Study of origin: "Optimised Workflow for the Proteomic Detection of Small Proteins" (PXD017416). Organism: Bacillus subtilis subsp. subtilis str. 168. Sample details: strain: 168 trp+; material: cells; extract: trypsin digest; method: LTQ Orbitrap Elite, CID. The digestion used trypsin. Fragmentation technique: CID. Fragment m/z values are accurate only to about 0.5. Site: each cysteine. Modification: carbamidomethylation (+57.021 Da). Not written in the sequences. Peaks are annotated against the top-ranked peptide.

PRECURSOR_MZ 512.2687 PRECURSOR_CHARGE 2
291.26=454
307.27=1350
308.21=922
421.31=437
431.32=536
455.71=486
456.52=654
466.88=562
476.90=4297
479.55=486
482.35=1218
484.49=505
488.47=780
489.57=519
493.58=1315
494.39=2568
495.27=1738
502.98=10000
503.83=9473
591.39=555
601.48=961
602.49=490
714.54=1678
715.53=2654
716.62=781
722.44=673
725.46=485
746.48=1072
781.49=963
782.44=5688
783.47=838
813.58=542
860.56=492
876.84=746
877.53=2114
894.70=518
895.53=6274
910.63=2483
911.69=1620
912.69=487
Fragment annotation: 482.35 [y4], 725.46 [y6], 782.44 [y7], 895.53 [y8], 746.48 [b7], 877.53 [b8], 860.56 [b8-NH3], 502.98 [precursor-H2O 2+], 783.47 [y7 13C]
Interpretation: KLGNEGFMK, probability 99%
Mods: none; Calculated monoisotopic mass: 1022.5219 Da; Precursor error: +0.9 ppm; Source protein: Valine--tRNA ligase (valS, Q05873); Protein positions: 839-847; Measured neutral mass: 1022.523 Da; Stretches of unproven order: N4-E5, G6-F7